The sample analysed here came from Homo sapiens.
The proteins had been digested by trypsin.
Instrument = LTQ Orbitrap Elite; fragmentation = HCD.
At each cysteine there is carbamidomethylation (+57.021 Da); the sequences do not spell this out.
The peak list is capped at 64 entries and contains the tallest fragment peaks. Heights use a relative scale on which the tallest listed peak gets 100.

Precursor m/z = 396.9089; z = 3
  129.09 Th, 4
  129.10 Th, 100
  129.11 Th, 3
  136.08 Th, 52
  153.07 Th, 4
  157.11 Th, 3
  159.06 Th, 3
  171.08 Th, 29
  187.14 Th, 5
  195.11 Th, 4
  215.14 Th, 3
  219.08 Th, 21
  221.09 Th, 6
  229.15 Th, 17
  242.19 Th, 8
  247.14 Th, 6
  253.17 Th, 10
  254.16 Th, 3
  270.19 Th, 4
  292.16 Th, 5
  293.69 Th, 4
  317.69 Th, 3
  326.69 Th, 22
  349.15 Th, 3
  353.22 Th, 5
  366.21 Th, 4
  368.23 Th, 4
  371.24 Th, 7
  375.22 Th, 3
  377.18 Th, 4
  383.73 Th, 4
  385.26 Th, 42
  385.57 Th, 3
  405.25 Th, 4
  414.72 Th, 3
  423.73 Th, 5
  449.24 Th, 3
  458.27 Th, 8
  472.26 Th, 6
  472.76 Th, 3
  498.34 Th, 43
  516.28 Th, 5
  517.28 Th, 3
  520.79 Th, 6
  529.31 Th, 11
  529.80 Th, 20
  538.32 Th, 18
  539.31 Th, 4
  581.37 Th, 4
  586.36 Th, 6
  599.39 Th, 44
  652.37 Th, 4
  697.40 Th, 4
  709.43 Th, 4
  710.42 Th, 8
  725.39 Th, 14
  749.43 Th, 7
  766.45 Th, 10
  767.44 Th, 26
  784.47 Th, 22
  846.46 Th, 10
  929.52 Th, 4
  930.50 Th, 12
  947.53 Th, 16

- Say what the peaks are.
  136.08 (Y immonium) | 599.39 (y5) | 498.34 (y4) | 385.26 (y3) | 767.44 (y7-17) | 784.47 (y7) | 529.80 (y9-17^2+) | 538.32 (y9^2+) | 229.15 (y2) | 947.53 (y8) | 930.50 (y8-17) | 529.31 (b9^2+) | 766.45 (y7-18) | 242.19 (b2) | 710.42 (y6-17) | 371.24 (int. TIR) | 520.79 (b9-17^2+) | 221.09 (int. YG) | 187.14 (int. TI-28) | 292.16 (int. KY) | 270.19 (int. IR) | 383.73 (y7-18^2+) | 581.37 (y5-18) | 929.52 (y8-18) | 368.23 (y3-17) | 405.25 (b3) | 709.43 (y6-18) | 349.15 (int. YGQ) | 215.14 (int. TI) | 129.11 (R immonium) | 254.16 (int. RP)

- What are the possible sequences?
  LKYGQTIRPI
Est. probability: 99%

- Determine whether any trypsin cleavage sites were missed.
  Missed sites: 1, after K2.

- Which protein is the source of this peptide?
  Complement factor B (CFB, P00751), residues 586 to 595.

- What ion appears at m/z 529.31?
  That's b9^2+ at m/z 529.31, in other words the first 9 residues (LKYGQTIRP), charge 2+.